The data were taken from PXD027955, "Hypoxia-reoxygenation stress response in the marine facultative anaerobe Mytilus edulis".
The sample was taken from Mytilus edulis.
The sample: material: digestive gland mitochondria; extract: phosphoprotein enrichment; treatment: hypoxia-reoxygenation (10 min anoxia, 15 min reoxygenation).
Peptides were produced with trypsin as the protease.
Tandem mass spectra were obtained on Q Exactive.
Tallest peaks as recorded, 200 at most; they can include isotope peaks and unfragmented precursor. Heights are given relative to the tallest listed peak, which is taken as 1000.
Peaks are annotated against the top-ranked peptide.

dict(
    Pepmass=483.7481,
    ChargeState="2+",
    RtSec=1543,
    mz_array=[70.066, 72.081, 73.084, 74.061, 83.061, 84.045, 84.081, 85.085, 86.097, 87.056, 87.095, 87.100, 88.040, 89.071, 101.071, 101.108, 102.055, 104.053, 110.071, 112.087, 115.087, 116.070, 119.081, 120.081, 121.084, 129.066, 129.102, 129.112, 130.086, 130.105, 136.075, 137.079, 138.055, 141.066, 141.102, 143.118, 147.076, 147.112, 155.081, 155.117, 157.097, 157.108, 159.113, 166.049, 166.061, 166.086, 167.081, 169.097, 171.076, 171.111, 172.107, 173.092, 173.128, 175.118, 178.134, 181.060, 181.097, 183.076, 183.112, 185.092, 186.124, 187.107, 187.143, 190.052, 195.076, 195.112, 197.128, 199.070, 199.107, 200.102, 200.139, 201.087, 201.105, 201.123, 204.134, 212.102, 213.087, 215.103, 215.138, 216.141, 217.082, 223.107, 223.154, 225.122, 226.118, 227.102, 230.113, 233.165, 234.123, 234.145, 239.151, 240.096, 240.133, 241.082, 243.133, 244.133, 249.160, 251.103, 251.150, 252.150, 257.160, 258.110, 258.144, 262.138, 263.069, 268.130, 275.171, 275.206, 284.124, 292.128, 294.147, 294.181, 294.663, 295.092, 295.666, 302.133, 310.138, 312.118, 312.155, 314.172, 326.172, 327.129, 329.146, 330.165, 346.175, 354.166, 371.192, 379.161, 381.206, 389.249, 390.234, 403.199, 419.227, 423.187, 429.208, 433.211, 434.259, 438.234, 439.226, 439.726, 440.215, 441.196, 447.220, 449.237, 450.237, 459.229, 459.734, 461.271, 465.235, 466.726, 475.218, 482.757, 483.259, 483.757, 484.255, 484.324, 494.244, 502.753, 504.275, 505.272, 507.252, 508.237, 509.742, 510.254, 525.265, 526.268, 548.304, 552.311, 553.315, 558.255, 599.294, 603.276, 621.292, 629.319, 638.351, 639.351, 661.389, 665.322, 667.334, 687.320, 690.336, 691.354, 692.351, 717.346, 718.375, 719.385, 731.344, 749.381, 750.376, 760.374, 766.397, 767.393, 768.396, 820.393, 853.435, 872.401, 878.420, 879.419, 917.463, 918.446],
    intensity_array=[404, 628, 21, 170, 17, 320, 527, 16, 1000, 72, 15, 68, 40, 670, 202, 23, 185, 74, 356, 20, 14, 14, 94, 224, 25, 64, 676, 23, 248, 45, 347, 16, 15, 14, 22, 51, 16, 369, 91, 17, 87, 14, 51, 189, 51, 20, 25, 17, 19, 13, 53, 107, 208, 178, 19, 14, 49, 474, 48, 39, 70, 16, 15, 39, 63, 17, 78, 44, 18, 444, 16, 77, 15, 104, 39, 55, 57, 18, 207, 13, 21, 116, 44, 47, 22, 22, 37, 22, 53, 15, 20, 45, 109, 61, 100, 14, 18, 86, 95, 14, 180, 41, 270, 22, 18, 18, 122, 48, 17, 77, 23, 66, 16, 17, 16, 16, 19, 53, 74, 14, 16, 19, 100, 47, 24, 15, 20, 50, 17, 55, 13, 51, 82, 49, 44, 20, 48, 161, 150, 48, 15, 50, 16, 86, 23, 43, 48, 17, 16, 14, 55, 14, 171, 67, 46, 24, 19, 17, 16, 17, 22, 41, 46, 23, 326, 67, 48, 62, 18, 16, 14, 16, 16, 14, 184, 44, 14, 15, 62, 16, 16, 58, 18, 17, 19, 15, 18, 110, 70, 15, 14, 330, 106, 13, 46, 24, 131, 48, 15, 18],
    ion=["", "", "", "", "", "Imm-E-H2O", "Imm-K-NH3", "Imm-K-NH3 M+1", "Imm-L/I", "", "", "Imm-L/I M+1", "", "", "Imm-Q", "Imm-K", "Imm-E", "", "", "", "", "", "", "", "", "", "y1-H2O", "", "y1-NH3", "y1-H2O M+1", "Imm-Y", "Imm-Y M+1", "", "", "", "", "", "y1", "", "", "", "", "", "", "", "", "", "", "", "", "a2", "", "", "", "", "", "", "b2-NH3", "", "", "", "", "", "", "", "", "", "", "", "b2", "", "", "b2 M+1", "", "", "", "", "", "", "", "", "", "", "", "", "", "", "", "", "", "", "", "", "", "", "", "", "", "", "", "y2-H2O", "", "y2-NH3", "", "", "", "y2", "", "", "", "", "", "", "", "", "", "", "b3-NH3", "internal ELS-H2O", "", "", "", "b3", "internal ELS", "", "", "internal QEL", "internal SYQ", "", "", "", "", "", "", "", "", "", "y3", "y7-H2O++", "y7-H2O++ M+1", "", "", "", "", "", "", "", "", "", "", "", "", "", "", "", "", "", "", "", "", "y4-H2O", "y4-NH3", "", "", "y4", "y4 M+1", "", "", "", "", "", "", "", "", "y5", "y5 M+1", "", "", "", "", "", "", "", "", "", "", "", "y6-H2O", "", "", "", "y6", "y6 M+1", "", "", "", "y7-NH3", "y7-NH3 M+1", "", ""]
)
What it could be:
#1 AQELSYQK - high, 99%
Formula: C42H67N11O15
Calculated mass: 965.4818 Da
Precursor error: -0.2 ppm
Explained intensity: 47%
Protein: Major vault protein (MEDL_12087, A0A8S3QQT6)
Taxon: Mytilus edulis
Order taken from the database: A1-Q2